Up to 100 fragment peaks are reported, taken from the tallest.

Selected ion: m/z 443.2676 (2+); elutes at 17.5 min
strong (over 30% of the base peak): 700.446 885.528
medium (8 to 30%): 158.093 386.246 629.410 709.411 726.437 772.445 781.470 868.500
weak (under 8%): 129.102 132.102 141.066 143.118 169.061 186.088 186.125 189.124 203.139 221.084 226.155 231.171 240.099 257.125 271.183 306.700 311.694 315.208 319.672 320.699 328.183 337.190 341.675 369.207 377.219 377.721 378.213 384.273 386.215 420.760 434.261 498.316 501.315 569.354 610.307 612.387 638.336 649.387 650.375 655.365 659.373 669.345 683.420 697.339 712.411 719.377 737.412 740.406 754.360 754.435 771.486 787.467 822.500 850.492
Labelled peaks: 132.10 y(1), 231.17 y(2), 501.32 y(4), 629.41 y(5), 315.21 y(5)^2, 700.45 y(6), 771.49 y(7), 386.25 y(7)^2, 186.09 b(2), 257.13 b(3), 655.37 b(6), 328.18 b(6)^2, 754.44 b(7), 377.72 b(7)^2, 612.39 y(5)-NH3, 683.42 y(6)-NH3, 169.06 b(2)-NH3, 240.10 b(3)-NH3, 638.34 b(6)-NH3, 319.67 b(6)-NH3^2, 737.41 b(7)-NH3, 369.21 b(7)-NH3^2, 158.09 a(2), 726.44 a(7), 434.26 precursor-H2O^2, 885.53 precursor, 498.32 internal KRNV
Proposed peptide: NAAKRNVL [near certain, 99%]
Chemical formula: C37H68N14O11
Monoisotopic mass: 884.5192 Da
Precursor error: +1.6 ppm
Precursor neutral mass: 884.521 Da

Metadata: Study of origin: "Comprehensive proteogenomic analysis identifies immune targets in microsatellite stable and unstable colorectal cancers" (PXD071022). The biological source of the sample is Homo sapiens. Sample details: material: primary tumor tissue (colon); clinical group: colorectal adenocarcinoma; extract: HLA class I peptides (W6/32 immunoprecipitation). Proteolytic digestion was not part of the sample preparation. Measurements were performed with Orbitrap Ascend as the instrument.